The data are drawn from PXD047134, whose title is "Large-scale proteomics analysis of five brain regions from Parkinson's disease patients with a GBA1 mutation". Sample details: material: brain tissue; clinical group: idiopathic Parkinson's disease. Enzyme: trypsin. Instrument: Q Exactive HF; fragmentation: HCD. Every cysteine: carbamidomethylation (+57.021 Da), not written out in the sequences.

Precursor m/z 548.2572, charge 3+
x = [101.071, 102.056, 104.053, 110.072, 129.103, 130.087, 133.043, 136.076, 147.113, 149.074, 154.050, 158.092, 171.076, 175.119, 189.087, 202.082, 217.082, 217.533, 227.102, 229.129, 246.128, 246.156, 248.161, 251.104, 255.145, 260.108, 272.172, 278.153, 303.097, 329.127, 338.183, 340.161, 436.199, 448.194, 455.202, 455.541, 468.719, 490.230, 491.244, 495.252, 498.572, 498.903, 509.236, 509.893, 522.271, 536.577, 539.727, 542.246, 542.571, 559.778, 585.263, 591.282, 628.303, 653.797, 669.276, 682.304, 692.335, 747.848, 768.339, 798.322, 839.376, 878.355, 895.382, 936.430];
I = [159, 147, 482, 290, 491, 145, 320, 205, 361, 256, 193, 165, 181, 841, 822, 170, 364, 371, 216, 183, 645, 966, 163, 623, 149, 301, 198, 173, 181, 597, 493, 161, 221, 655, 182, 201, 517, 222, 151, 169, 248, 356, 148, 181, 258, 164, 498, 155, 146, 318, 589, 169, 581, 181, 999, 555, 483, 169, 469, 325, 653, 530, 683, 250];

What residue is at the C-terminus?
R, that is, arginine.

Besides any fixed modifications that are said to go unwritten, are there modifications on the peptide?
None to report.

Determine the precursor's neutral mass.
1641.750 Da, i.e. (m/z − 1.00728) × 3.

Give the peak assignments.
175.119 y1 +R | 491.244 y3 +CR | 246.128 y3 2+ | 495.252 y8 2+ | 559.778 y9 2+ +E | 628.303 y10 2+ +H | 692.335 y11 2+ +Q | 260.108 b2 +MQ | 158.092 y1-NH3 | 747.848 y12-NH3 2+ | 542.246 precursor-H2O 3+ | 101.071 imm Q | 102.056 imm E | 104.053 imm M | 110.072 imm H | 133.043 imm C(cam)

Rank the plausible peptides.
1. MQQHEQALADCRR	99%

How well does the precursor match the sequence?
The error is +2.1 ppm, given a calculated m/z of 548.2561.

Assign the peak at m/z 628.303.
m/z 628.303: y10 2+, the last 10 residues (HEQALADCRR), charge 2+.

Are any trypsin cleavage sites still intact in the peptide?
Missed cleavage count: 1; located after R12.

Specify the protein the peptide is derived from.
E3 ubiquitin-protein ligase CHIP (STUB1, Q9UNE7), residues 73 to 85.